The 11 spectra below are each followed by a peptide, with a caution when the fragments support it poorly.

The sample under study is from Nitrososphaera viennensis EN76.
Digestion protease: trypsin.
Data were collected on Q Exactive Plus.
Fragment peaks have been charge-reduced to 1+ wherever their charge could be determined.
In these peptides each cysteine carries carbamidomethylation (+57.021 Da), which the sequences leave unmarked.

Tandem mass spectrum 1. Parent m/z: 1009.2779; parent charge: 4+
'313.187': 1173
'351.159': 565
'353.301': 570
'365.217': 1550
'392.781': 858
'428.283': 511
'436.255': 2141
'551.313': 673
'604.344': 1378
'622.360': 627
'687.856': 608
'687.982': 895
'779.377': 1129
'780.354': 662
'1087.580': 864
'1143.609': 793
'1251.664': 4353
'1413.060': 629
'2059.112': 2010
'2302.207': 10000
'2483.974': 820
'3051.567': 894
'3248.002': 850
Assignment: SVPAPVAPDMPQAGTLSIQDVQSLLDSIESARVQSLSAR [60%]
Neutral mass: 4033.082 Da
What each peak is:
- 365.217: VPAP internal
- 436.255: PAPVA internal
- 551.313: b_6
- 604.344: b_7-18
- 622.360: b_7
- 1087.580: y_20^2
- 1251.664: y_23^2
- 2059.112: y_19
- 2302.207: y_21
- 3051.567: y_29-18

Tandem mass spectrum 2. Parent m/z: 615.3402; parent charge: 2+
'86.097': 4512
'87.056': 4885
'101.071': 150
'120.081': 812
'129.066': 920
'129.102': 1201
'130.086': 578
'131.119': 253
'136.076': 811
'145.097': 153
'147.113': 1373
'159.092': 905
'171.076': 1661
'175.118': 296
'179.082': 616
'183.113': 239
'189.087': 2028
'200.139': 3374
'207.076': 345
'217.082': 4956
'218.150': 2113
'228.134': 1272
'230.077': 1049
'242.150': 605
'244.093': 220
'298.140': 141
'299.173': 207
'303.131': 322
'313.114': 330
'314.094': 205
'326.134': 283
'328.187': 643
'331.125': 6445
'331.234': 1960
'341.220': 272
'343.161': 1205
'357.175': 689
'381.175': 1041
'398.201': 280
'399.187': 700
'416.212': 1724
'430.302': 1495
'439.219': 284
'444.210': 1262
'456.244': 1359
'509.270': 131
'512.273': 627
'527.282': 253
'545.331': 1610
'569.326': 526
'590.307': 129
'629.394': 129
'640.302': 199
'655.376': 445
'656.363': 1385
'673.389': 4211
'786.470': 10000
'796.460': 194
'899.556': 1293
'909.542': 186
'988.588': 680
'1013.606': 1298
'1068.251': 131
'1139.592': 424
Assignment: TDNIIQDVLAK [99%]
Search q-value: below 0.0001
Neutral mass: 1228.666 Da
What each peak is:
- 86.097: immonium L/I
- 87.056: immonium N
- 101.071: immonium Q
- 129.102: y_1-18
- 130.086: y_1-17
- 147.113: y_1
- 189.087: a_2
- 200.139: y_2-18
- 217.082: b_2
- 218.150: y_2
- 228.134: NI internal
- 230.077: DN internal
- 242.150: IQ internal
- 244.093: QD internal
- 303.131: a_3
- 313.114: b_3-18
- 328.187: DVL internal
- 331.125: b_3
- 331.234: y_3
- 341.220: NII internal
- 343.161: DNI internal
- 357.175: IQD internal
- 416.212: a_4
- 430.302: y_4
- 444.210: b_4
- 456.244: DNII internal
- 545.331: y_5
- 655.376: y_6-18
- 656.363: y_6-17
- 673.389: y_6
- 786.470: y_7
- 899.556: y_8
- 1013.606: y_9

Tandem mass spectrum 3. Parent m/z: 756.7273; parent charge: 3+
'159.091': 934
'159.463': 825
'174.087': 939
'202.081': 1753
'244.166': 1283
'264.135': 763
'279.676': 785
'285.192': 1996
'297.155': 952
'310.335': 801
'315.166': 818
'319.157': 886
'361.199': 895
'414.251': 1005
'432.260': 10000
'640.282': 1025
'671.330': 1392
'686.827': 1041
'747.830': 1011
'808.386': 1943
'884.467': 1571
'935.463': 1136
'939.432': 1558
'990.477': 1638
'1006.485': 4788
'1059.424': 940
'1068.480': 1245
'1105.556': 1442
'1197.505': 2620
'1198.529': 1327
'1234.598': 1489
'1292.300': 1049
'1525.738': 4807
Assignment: GVKFPLTPGHEVAGSIVEMGDK [90%]
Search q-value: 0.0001
Neutral mass: 2267.160 Da
What each peak is:
- 285.192: b_3
- 315.166: VAGS internal
- 414.251: b_4-18
- 432.260: b_4
- 1006.485: y_10
- 1105.556: y_11
- 1234.598: y_12
- 1525.738: y_15

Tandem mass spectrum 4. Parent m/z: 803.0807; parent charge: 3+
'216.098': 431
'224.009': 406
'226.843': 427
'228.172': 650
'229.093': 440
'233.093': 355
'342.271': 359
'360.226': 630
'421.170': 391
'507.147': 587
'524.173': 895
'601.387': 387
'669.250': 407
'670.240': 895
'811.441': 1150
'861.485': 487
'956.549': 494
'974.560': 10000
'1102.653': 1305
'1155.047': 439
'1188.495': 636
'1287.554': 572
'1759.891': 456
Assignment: QSNNNEVSAFDVKPFEIKNVK [90%]
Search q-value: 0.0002
Neutral mass: 2406.220 Da
What each peak is:
- 216.098: b_2
- 229.093: NN internal
- 360.226: y_3
- 421.170: SAFD internal
- 601.387: y_5
- 669.250: b_6-18
- 670.240: b_6-17
- 811.441: y_14^2
- 956.549: y_8-18
- 974.560: y_8
- 1102.653: y_9
- 1188.495: b_11-18
- 1287.554: b_12-18

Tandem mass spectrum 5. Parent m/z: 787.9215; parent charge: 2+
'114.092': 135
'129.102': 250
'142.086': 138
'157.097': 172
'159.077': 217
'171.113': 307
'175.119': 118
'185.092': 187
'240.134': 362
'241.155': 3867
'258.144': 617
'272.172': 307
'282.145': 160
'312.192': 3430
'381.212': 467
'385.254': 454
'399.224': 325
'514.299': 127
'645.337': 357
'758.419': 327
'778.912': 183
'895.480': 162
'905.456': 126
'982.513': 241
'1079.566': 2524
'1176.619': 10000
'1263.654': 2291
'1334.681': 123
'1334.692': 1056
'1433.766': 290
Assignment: [+42.0106]-VVASPPSHLMELPR [99%]
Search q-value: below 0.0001
Neutral mass: 1573.828 Da
What each peak is:
- 114.092: a_1
- 142.086: b_1
- 157.097: SP-28 internal
- 159.077: AS internal
- 171.113: VA internal
- 175.119: y_1
- 185.092: SP internal
- 240.134: VAS-18 internal
- 241.155: b_2
- 258.144: VAS internal
- 272.172: y_2
- 282.145: SPP internal
- 312.192: b_3
- 381.212: b_4-18
- 385.254: y_3
- 399.224: b_4
- 514.299: y_4
- 645.337: y_5
- 758.419: y_6
- 778.912: precursor-18^2
- 895.480: y_7
- 982.513: y_8
- 1079.566: y_9
- 1176.619: y_10
- 1263.654: y_11
- 1334.692: y_12
- 1433.766: y_13

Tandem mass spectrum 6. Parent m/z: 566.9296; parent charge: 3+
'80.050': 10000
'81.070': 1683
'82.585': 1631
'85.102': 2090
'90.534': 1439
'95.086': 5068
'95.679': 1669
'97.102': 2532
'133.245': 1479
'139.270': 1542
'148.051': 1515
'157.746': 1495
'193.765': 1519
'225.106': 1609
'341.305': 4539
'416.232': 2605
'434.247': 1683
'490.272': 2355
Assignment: LSAQEMDALLGKM[+15.9949]M[+15.9949]E [20%]; alternatively LSAQEM[+15.9949]DALLGKMM[+15.9949]E [20%]; alternatively LSAQEM[+15.9949]DALLGKM[+15.9949]ME [20%]
Localization is not certain.
Neutral mass: 1697.767 Da
What each peak is under the best match: no ion series assigned

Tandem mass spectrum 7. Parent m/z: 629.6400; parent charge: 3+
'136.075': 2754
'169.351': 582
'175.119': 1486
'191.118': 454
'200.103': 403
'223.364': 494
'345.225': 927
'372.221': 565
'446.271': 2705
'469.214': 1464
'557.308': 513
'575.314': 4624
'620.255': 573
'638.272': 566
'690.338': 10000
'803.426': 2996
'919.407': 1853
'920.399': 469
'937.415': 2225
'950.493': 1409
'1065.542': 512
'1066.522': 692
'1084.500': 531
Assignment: EFHSHAIDFLDETAVR [99%]
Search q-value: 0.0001
Neutral mass: 1885.898 Da
What each peak is:
- 175.119: y_1
- 345.225: y_3
- 446.271: y_4
- 469.214: b_8^2
- 557.308: y_5-18
- 575.314: y_5
- 620.255: b_5-18
- 638.272: b_5
- 690.338: y_6
- 803.426: y_7
- 919.407: b_8-18
- 937.415: b_8
- 950.493: y_8

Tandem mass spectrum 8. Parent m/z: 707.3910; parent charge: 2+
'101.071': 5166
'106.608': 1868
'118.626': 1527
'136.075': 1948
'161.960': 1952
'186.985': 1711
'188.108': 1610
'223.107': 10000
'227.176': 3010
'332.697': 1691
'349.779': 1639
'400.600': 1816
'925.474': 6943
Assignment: LLYVPPPDKESR [60%]
Neutral mass: 1412.767 Da
What each peak is:
- 136.075: immonium Y
- 227.176: b_2
- 925.474: y_8

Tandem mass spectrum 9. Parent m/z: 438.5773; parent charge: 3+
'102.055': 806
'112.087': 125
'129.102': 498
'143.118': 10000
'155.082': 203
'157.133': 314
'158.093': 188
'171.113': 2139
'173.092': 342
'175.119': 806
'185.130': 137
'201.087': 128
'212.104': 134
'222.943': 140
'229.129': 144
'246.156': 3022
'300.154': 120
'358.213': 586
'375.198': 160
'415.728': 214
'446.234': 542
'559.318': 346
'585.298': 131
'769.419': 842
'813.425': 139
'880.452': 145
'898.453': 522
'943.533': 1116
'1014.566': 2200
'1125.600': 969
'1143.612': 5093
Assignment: GLEALDRLAEAR [99%]
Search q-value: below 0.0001
Neutral mass: 1312.710 Da
What each peak is:
- 102.055: immonium E
- 112.087: immonium R-17
- 143.118: a_2
- 157.133: AL-28 internal
- 158.093: y_1-17
- 171.113: b_2
- 173.092: EA-28 internal
- 175.119: y_1
- 185.130: AL internal
- 201.087: EA internal
- 229.129: y_2-17
- 246.156: y_2
- 300.154: b_3
- 358.213: y_6^2
- 375.198: y_3
- 415.728: y_7^2
- 446.234: y_4
- 559.318: y_5
- 813.425: y_7-17
- 943.533: y_8
- 1014.566: y_9
- 1125.600: y_10-18
- 1143.612: y_10

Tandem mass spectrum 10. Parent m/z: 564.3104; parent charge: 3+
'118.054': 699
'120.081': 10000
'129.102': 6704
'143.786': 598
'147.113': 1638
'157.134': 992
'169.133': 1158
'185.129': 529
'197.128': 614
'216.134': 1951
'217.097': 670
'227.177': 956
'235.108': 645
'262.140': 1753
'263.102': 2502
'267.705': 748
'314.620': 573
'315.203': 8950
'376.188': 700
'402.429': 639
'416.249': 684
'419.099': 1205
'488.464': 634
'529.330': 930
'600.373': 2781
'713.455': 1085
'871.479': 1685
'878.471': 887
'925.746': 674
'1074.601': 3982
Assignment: FDLLQPVVVRFDDK [90%]
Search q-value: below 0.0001
Neutral mass: 1689.909 Da
What each peak is:
- 120.081: immonium F
- 129.102: y_1-18
- 147.113: y_1
- 235.108: a_2
- 262.140: y_2
- 263.102: b_2
- 376.188: b_3
- 878.471: y_7
- 1074.601: y_9

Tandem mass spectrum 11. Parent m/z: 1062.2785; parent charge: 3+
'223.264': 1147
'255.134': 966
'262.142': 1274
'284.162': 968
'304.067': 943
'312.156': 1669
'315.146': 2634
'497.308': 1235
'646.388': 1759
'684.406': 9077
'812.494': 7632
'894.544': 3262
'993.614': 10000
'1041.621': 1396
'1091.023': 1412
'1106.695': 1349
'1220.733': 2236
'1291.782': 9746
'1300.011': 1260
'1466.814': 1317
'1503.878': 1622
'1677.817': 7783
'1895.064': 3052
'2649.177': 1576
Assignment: RIVVTDPIVLNAPDVGEIEITKPINLIDK [90%]
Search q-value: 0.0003
Neutral mass: 3183.814 Da
What each peak is:
- 262.142: y_2
- 312.156: PDV internal
- 497.308: b_9^2
- 646.388: b_12^2
- 684.406: b_6
- 812.494: y_7
- 894.544: b_8
- 993.614: b_9
- 1041.621: y_9
- 1106.695: b_10
- 1220.733: b_11
- 1291.782: b_12
- 1503.878: b_14